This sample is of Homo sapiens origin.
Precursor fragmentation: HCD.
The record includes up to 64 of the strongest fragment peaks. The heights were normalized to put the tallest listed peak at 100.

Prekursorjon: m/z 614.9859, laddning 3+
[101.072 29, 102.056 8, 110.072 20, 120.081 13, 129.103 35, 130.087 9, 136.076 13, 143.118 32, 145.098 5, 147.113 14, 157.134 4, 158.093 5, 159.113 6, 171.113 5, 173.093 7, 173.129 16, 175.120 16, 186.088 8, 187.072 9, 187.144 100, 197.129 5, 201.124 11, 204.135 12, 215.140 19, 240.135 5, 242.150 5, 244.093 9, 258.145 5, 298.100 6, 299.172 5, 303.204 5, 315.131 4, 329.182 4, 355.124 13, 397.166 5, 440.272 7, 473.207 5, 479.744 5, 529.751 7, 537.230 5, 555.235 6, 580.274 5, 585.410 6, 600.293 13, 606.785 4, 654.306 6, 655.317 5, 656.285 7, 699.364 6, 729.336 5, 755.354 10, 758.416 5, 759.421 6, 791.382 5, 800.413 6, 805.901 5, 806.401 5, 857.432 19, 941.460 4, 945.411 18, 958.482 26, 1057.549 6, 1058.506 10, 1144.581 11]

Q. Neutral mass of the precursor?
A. 1841.936 Da, the result of (m/z minus 1.00728) times 3.

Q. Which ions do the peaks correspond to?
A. 147.113: y1 +K, 204.135: y2 +G, 303.204: y3 +V, 600.293: y5 +C(cam)H, 800.413: y7 +TV, 857.432: y8 +G, 958.482: y9 +T, 479.744: y9 2+, 1057.549: y10 +V, 215.140: b2 +TL, 699.364: b7, 1144.581: b12, 129.103: y1-H2O, 130.087: y1-NH3, 941.460: y9-NH3, 805.901: y16-H2O 2+, 806.401: y16-NH3 2+, 197.129: b2-H2O, 187.144: a2, 143.118: GL-CO internal, 158.093: QG-CO internal, 171.113: GL internal, 173.129: LS-CO internal, 186.088: QG internal, 187.072: GE internal, 201.124: LS internal, 240.135: GLS-H2O internal, 242.150: LQ internal, 244.093: GEG internal, 258.145: GLS internal, 298.100: C(cam)H internal, 299.172: LQG internal, 315.131: QGE internal, 397.166: VC(cam)H internal, 101.072: immonium Q, 102.056: immonium E, 110.072: immonium H

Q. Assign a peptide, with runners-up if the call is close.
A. TLQGEGLSVTGTVC(cam)HVGK [very strong]

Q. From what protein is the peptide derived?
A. Dehydrogenase/reductase SDR family member 4-like 2 (DHRS4L2, Q6PKH6), residues 75 to 92; number of other genes with the same peptide: 1.

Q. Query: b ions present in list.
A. b2, b7 and b12.

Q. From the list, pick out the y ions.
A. y1, y2, y3, y5, y7, y8, y9 and y10.